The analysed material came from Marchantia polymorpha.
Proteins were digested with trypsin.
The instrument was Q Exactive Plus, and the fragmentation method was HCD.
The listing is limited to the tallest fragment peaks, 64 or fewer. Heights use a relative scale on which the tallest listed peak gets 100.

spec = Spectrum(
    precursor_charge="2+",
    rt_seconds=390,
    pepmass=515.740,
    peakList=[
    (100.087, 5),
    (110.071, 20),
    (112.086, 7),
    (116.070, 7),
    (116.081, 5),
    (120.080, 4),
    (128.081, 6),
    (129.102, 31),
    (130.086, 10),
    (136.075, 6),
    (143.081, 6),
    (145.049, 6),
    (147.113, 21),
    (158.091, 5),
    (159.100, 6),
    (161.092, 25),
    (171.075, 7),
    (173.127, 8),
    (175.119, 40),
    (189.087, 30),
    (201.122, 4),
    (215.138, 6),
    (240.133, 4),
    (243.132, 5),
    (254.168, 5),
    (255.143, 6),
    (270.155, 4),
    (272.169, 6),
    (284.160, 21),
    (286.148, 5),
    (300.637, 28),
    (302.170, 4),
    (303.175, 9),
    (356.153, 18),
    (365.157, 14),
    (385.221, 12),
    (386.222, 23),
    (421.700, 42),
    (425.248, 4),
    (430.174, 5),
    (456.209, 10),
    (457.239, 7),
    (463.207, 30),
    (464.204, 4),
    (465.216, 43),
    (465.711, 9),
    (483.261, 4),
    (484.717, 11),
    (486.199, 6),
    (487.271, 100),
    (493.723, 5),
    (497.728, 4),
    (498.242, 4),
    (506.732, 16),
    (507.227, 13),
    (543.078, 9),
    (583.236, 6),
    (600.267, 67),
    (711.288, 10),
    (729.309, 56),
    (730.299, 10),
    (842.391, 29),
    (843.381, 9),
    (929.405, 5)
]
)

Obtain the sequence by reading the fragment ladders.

Converting the precursor at m/z 515.740 (2+) to neutral mass gives 1029.465 Da.

y ladder, starting at 19.018 for water plus a proton, read from the C-terminus:
y1 175.119: +156.101 = R
y2 303.175: +128.056 = Q
y3 463.207: +160.032 = C(+57.02)
y4 600.267: +137.060 = H
y5 729.309: +129.042 = E
y6 842.391: +113.082 = L/I
Intact peptide (MH+) less the final y ion: 188.08 = possibly G + M, or S + T (order not shown)

b ladder (N-terminus first), start = proton (1.007):
b2 189.087: +188.080 = possibly G + M, or S + T (order not shown)
b3 302.170: +113.083 = L/I

Partial sequence: {188.080}LEHC[Carbamidomethyl]QR. Leu and Ile weigh the same, so both are written L.

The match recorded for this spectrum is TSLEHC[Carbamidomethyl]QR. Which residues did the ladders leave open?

188.080: TS, 188.080 by calculation
Total: 1029.466 Da calculated, 1029.465 Da from the precursor.

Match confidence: 99%
Peak annotations: Imm-H = 110.071 | Imm-R-NH3 = 112.086 | y1-NH3 = 158.091 | a2 = 161.092 | b2-H2O = 171.075 | SL-CO internal = 173.127 | y1 = 175.119 | b2 = 189.087 | SL internal = 201.122 | LE-CO internal = 215.138 | LE internal = 243.132 | b3-H2O = 284.160 | y2-NH3 = 286.148 | y4++ = 300.637 | b3 = 302.170 | y2 = 303.175 | y5-H2O++ = 356.153 | y5++ = 365.157 | y6++ = 421.700 | y7-H2O++ = 456.209 | y3 = 463.207 | y7++ = 465.216 | precursor-H2O++ = 506.732 | precursor-NH3++ = 507.227 | y4-NH3 = 583.236 | y4 = 600.267 | y5 = 729.309 | y6 = 842.391